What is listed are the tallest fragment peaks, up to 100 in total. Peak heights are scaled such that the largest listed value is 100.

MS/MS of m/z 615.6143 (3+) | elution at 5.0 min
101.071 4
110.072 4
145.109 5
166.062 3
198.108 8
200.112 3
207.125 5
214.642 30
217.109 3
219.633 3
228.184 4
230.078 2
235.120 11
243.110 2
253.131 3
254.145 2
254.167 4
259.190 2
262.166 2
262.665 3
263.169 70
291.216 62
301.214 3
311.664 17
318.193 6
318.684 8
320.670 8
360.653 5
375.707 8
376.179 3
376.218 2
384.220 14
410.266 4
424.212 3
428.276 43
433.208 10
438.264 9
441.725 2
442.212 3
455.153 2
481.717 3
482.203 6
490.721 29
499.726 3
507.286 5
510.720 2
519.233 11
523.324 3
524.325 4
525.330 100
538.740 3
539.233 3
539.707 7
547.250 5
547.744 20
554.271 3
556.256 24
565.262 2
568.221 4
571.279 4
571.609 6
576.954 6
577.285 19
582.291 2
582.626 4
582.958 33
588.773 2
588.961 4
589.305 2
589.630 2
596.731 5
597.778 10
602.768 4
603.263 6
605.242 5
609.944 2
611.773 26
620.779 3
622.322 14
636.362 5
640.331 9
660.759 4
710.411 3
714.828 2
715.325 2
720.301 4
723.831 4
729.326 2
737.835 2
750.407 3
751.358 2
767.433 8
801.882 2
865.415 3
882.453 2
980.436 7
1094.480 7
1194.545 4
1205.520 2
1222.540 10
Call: (itraq4)-RHS(ph)DENDGGQPHK(itraq4), probability 99%
Modifications: an iTRAQ 4-plex tag on the N-terminus, phosphorylation on S3 and an iTRAQ 4-plex tag on K13; Monoisotopic mass: 1843.8206 Da; Mass error: +0.2 ppm; Explained intensity: 72%; Backbone bonds with an ion: 9 of 12; Precursor neutral mass: 1843.821 Da; Stretches of unproven order: H2-D4, E5-N6
Assigned peaks: 291.216 y1 | 428.276 y2 | 214.642 y2^2+ | 525.330 y3 | 263.169 y3^2+ | 710.411 y5 | 767.433 y6 | 384.220 y6^2+ | 882.453 y7 | 301.214 b1 | 720.301 b4 | 360.653 b4^2+ | 539.707 b7^2+ | 568.221 b8^2+ | 596.731 b9^2+ | 660.759 b10^2+ | 410.266 y2-H2O | 636.362 y4-NH3 | 318.684 y4-NH3^2+ | 750.407 y6-NH3 | 375.707 y6-NH3^2+ | 554.271 y9-H2O^2+ | 723.831 y12-H3PO4^2+ | 622.322 b4-H3PO4 | 311.664 b4-H3PO4^2+ | 751.358 b5-H3PO4 | 865.415 b6-H3PO4 | 433.208 b6-H3PO4^2+ | 980.436 b7-H3PO4 | 490.721 b7-H3PO4^2+ | 519.233 b8-H3PO4^2+ | 1094.480 b9-H3PO4 | 547.744 b9-H3PO4^2+ | 1222.540 b10-H3PO4 | 611.773 b10-H3PO4^2+ | 582.958 parent-H3PO4^3+ | 609.944 parent-NH3^3+ | 207.125 internal PH-CO | 230.078 internal ND | 235.120 internal PH | 243.110 internal GGQ | 101.071 Imm-Q | 110.072 Imm-H | 145.109 tag ion

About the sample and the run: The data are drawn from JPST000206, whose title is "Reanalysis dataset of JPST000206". Sample: Homo sapiens. Sample details: strain: HCT116; material: cells; extract: IMAC phosphopeptide enrichment; itraq mix: metastatic clone (116, 117) and non-metastatic parent clone (114, 115). The protease here was trypsin. Spectra from LTQ Orbitrap Velos.